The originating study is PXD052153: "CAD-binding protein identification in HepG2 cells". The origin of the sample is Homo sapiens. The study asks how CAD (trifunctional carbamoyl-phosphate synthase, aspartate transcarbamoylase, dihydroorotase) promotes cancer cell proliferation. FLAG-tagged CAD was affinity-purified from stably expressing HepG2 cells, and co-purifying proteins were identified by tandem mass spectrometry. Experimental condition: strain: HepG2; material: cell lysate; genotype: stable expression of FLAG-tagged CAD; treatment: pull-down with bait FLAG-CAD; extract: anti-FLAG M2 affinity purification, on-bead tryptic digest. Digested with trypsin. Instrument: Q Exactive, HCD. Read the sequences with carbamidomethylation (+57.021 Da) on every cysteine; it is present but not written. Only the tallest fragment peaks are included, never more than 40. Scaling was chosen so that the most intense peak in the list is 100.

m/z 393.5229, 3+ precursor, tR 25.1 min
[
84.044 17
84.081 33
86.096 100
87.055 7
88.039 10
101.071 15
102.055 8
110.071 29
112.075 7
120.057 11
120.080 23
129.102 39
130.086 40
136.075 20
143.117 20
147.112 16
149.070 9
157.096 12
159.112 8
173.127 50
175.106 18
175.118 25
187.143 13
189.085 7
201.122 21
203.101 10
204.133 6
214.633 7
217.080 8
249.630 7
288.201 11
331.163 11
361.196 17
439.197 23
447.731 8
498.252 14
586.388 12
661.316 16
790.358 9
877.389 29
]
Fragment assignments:
y1+ 175.118
y2+ 361.196
y3+ 498.252
y3++ 249.630
y4+ 661.316
y4++ 331.163
y5+ 790.358
y6+ 877.389
y6++ 439.197
b2+ 203.101
a2+ 175.106
immonium E-H2O 84.044
immonium E 102.055
immonium H 110.071
immonium Y 136.075
Possible identities: {"TTVSEYHWR": "99%"}
Modifications: none
Monoisotopic mass: 1177.5516 Da
Mass error: -4.0 ppm
Matched intensity: 34%
Bonds covered: 7 of 8
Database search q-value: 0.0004
Organism: Homo sapiens
Neutral mass: 1177.547 Da
Peptide ends: one end was not made by the enzyme